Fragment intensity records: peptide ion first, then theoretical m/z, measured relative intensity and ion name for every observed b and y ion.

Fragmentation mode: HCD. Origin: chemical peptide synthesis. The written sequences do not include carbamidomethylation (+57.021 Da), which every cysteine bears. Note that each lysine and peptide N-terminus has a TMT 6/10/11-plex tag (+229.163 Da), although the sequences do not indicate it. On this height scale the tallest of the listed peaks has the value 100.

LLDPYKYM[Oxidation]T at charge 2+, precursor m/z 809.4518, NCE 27
343.254; 14 b1
456.338; 11 b2
524.273; 1 y6^2
571.365; 100 b3
594.873; 8 b6^2
676.405; 10 b7^2
749.923; 12 b8^2
787.422; 5 y4
831.481; 2 b5
1047.538; 50 y6
1162.565; 6 y7
1275.649; 5 y8

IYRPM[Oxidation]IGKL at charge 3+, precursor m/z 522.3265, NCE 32
132.102; 3 y1
330.236; 3 y4^2
331.713; 16 b3^2
380.239; 16 b4^2
452.280; 21 y6^2
453.757; 33 b5^2
489.360; 18 y2
506.318; 3 b2
510.299; 11 b6^2
538.810; 4 b7^2
546.381; 100 y3
659.465; 36 y4
662.419; 13 b3
806.501; 5 y5
903.553; 6 y6
906.507; 4 b5

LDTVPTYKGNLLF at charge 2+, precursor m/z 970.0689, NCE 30
343.254; 27 b1
458.281; 45 b2
559.329; 27 b3
658.397; 73 b4
688.913; 18 b8^2
774.445; 27 b10^2
830.987; 73 b11^2
887.529; 100 b12^2
920.577; 9 y6
1281.740; 91 y9
1481.857; 18 y11
1596.883; 9 y12

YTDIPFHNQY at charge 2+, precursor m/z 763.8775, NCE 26
310.140; 1 y2
393.234; 3 b1
424.183; 8 y3
494.281; 2 b2
552.290; 25 b7^2
561.242; 16 y4
609.308; 100 b3
673.341; 57 b9^2
708.310; 2 y5
722.392; 55 b4
805.363; 25 y6
819.445; 6 b5
918.447; 11 y7
966.513; 55 b6
1103.572; 22 b7
1134.521; 1 y9
1217.615; 3 b8

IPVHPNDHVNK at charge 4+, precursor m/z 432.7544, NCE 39
338.721; 7 b4^2
343.254; 100 b1
363.727; 9 y4^2
376.276; 28 y1
421.240; 4 y5^2
440.307; 26 b2
444.269; 6 b6^2
478.262; 5 y6^2
490.319; 84 y2
501.782; 23 b7^2
526.788; 12 y7^2
539.375; 68 b3
570.312; 4 b8^2
589.387; 24 y3
676.434; 17 b4
726.446; 4 y4
841.473; 2 y5
1002.557; 1 b7

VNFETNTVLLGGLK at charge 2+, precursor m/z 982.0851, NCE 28
329.239; 61 b1
376.276; 63 y1
443.282; 28 b2
489.360; 14 y2
546.381; 28 y3
590.350; 20 b3
603.403; 100 y4
716.487; 47 y5
719.393; 42 b4
820.440; 18 b5
829.571; 58 y6
928.639; 20 y7
934.483; 15 b6
1029.687; 13 y8
1035.531; 18 b7
1134.599; 37 b8
1143.730; 13 y9
1244.778; 24 y10
1247.683; 32 b9
1360.767; 31 b10
1373.820; 10 y11
1417.789; 9 b11
1474.810; 6 b12
1520.889; 6 y12
1587.894; 9 b13
1634.932; 19 y13

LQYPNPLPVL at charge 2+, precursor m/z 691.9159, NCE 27
231.170; 4 y2
328.223; 100 y3
343.254; 1 b1
471.313; 3 b2
538.360; 5 y5
634.376; 18 b3
845.472; 66 b5
942.525; 2 b6
1055.609; 98 b7

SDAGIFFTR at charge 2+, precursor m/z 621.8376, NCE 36
175.119; 52 y1
276.167; 6 y2
317.202; 9 b1
423.235; 6 y3
432.229; 48 b2
503.266; 11 b3
560.288; 66 b4
570.303; 11 y4
673.372; 100 b5
683.388; 3 y5
740.409; 11 y6
811.446; 88 y7
820.440; 70 b6
926.473; 16 y8
967.509; 17 b7
1068.556; 12 b8

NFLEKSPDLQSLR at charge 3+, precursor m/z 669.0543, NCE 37
175.119; 35 y1
288.203; 3 y2
344.213; 17 b1
375.235; 3 y3
491.282; 19 b2
503.294; 3 y4
545.837; 21 b5^2
589.353; 23 b6^2
604.366; 11 b3
616.378; 70 y5
636.877; 16 y9^2
637.879; 2 b7^2
695.393; 100 b8^2
701.399; 10 y10^2
731.405; 3 y6
733.408; 16 b4
751.935; 19 b9^2
757.941; 8 y11^2
815.964; 20 b10^2
828.457; 21 y7
831.475; 16 y12^2
859.480; 16 b11^2
915.489; 25 y8
916.022; 18 b12^2
1272.747; 2 y9
1401.790; 2 y10

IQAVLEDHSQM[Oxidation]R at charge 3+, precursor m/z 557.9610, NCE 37
175.119; 10 y1
322.154; 2 y2
337.656; 8 y5^2
343.254; 14 b1
395.169; 4 y6^2
450.213; 3 y3
459.690; 1 y7^2
471.313; 43 b2
516.232; 2 y8^2
537.245; 11 y4
542.350; 100 b3
568.319; 4 b8^2
611.835; 4 b9^2
641.418; 69 b4
674.304; 8 y5
675.864; 1 b10^2
754.502; 19 b5
789.331; 6 y6
883.545; 9 b6
918.373; 5 y7
998.572; 22 b7
1031.458; 3 y8

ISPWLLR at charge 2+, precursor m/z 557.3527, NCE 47
175.119; 100 y1
288.203; 13 y2
343.254; 47 b1
401.287; 6 y3
430.286; 98 b2
527.339; 7 b3
587.366; 4 y4
684.419; 9 y5
713.418; 21 b4
771.451; 5 y6
826.502; 2 b5

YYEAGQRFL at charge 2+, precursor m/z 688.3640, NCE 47
132.102; 5 y1
279.170; 16 y2
393.234; 100 b1
435.271; 9 y3
556.297; 55 b2
563.330; 3 y4
620.352; 6 y5
685.339; 85 b3
691.389; 19 y6
756.377; 27 b4
813.398; 21 b5
820.431; 5 y7
941.457; 8 b6
983.495; 5 y8

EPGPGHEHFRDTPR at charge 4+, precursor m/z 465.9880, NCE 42
175.119; 28 y1
272.172; 10 y2
359.213; 100 b1
373.219; 25 y3
396.212; 5 y6^2
398.864; 4 y9^3
402.714; 1 b6^2
417.871; 2 y10^3
450.222; 4 y11^3
464.741; 20 y7^2
488.246; 5 y4
496.911; 2 b11^3
513.287; 75 b3
529.262; 17 y8^2
597.792; 10 y9^2
626.302; 18 y10^2
667.361; 13 b5
674.829; 7 y11^2
703.340; 5 y12^2
928.475; 2 y7